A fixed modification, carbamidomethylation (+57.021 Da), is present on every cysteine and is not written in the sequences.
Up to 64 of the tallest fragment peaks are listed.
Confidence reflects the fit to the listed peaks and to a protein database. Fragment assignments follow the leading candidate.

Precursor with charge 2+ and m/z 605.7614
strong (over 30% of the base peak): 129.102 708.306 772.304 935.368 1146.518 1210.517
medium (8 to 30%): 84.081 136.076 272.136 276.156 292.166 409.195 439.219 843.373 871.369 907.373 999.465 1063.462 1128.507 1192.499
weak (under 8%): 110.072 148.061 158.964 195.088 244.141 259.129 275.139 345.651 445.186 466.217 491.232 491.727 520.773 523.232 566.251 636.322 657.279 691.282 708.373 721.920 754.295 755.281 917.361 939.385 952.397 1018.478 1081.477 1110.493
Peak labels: 148.06 y1; 276.16 y2; 439.22 y3; 939.39 y7; 272.14 b2; 409.20 b3; 657.28 b5; 772.30 b6; 935.37 b7; 1063.46 b8; 259.13 y2-NH3; 708.31 b6-CH4SO; 754.30 b6-H2O; 755.28 b6-NH3; 871.37 b7-CH4SO; 917.36 b7-H2O; 999.47 b8-CH4SO; 523.23 b8-H2O++; 244.14 a2; 907.37 a7; 1210.52 prec; 84.08 K-NH3 immonium; 110.07 H immonium; 136.08 Y immonium
Call: RDHTM(+15.99)DYKE (confidence 99%)
PTMs: oxidation on M5
Molecular formula: C49H75N15O19S
Error: -0.2 ppm
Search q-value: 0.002
Protein match: Serine/threonine-protein kinase Sgk3 (SGK3, Q96BR1)
Protein positions: 3-11
Protein's organism: Homo sapiens
Cleavage: one end was not made by the enzyme
Residues whose order the peaks leave open: R1-D2, T4-M5

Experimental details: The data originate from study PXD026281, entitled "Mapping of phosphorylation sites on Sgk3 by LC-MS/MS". This one is from Homo sapiens. Experimental condition: strain: Sf9 insect cells (expression host); material: purified recombinant Sgk3 protein; extract: GluC digest. Cleaved with Glu-C. The instrument in this experiment was Q Exactive. Multiply charged fragments may be listed at their singly charged m/z, since the data were charge-deconvoluted.